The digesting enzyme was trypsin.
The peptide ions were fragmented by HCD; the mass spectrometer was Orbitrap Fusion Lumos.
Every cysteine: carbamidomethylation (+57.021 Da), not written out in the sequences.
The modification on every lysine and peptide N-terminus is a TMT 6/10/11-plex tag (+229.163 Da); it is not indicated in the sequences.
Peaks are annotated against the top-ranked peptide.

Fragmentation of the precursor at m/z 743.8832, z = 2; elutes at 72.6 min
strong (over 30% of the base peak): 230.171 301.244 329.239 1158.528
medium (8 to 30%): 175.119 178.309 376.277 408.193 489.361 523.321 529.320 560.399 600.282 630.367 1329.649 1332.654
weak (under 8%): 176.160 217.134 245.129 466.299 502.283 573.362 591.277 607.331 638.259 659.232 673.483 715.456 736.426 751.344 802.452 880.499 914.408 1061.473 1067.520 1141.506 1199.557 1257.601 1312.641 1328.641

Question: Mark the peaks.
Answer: 175.119 is y1; 638.259 is y5; 751.344 is y6; 914.408 is y7; 1061.473 is y8; 1158.528 is y9; 329.239 is b1; 573.362 is b3; 736.426 is b4; 1312.641 is b9; 1141.506 is y9-NH3; 301.244 is a1; 217.134 is internal-PF-CO; 245.129 is internal-PF; 408.193 is internal-PFY; 230.171 is tag ion

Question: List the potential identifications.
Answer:
#1 VPFYITCSDR [confident, 99%]